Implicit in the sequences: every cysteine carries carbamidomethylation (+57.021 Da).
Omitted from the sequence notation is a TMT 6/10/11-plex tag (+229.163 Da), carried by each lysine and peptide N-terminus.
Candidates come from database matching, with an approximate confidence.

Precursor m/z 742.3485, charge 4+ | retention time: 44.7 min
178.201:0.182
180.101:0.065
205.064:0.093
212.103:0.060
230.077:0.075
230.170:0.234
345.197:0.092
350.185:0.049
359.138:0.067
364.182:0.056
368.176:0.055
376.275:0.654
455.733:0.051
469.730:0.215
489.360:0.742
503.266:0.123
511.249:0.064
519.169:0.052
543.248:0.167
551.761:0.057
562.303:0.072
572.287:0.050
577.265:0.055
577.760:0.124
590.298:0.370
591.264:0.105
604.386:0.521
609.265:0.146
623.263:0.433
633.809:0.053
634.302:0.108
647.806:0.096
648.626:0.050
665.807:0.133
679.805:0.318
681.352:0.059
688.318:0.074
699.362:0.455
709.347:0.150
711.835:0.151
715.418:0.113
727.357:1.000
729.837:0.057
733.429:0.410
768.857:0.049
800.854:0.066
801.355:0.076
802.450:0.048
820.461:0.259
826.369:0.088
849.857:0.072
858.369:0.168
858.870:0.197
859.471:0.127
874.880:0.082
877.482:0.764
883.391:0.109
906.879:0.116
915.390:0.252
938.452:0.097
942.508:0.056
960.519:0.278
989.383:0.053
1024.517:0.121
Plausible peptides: {"DGTSHPNM(ox)CLQNDNLM(ox)GSEDLK": "confident"}
Elemental formula: C114[13C]8H198N32[15N]2O45S3 | Mass error: +0.9 ppm | Explained intensity: 81% | Cleavages seen: 18 of 21 | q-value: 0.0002 | Source protein: Pyrethroid hydrolase Ces2e (Ces2e, Q8BK48) | Species: Mus musculus | Precursor neutral mass: 2965.365 Da | Order not shown by the fragments: G2-T3, P6-N7, Q11-N12
Fragment ions: [(205.06, "internal M(ox)G"), (212.10, "internal PN"), (230.08, "internal ND"), (230.17, "tag ion"), (345.20, "b1"), (359.14, "internal PNM(ox)"), (364.18, "b5^2+"), (376.28, "y1"), (469.73, "b7^2+"), (489.36, "y2"), (503.27, "b3"), (519.17, "internal PNM(ox)C"), (543.25, "b8^2+"), (562.30, "a4"), (572.29, "b4-H2O"), (590.30, "b4"), (604.39, "y3"), (623.26, "b9^2+"), (679.81, "b10^2+"), (699.36, "a5"), (709.35, "b5-H2O"), (715.42, "y4-H2O"), (727.36, "b5"), (733.43, "y4"), (800.85, "b12^2+"), (801.36, "b12^2+ isotope"), (802.45, "y5-H2O"), (820.46, "y5"), (849.86, "b13-NH3^2+"), (858.37, "b13^2+"), (858.87, "b13^2+ isotope"), (859.47, "y6-H2O"), (877.48, "y6"), (906.88, "b14-NH3^2+"), (915.39, "b14^2+"), (938.45, "b7"), (960.52, "y7-CH4SO"), (1024.52, "y7")]

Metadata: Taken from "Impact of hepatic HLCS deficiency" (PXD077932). Species sampled: Mus musculus. Conditions of this sample: run type: fraction series; material: liver; genotype: Hlcs floxed; time: 24 h fasted; tmt mix: eGFP-injected control and iCre-injected Hlcs liver knockout; fraction: 24. Protein digestion was performed with trypsin. The mass spectrometer used was Orbitrap Fusion Lumos, with HCD as the fragmentation method.